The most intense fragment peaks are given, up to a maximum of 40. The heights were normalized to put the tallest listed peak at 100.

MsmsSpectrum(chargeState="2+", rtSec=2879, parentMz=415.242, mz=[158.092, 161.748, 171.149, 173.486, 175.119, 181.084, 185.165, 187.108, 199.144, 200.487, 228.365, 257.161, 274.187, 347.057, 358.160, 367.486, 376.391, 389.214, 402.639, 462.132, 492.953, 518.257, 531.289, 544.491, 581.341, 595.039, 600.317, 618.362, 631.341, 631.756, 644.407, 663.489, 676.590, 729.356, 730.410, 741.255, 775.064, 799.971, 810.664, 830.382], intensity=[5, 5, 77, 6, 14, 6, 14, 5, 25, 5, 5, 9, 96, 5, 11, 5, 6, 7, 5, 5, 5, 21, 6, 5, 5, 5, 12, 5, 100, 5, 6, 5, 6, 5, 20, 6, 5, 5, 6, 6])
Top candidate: VVLEDVR [99%]
Formula: C36H64N10O12
Order taken from the database: none
Fragment annotation:
175.119,y1
274.187,y2
389.214,y3
518.257,y4
631.341,y5
730.410,y6
199.144,b2
158.092,y1-NH3
257.161,y2-NH3
171.149,a2
358.160,int LED

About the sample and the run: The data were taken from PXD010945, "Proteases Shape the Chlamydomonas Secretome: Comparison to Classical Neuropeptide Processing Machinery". Sampled organism(s): Chlamydomonas reinhardtii. The sample: material: soluble secretome of mating gametes; extract: SDS-PAGE gel slice, tryptic digest. The sample was digested using trypsin. These spectra were measured on Orbitrap Fusion.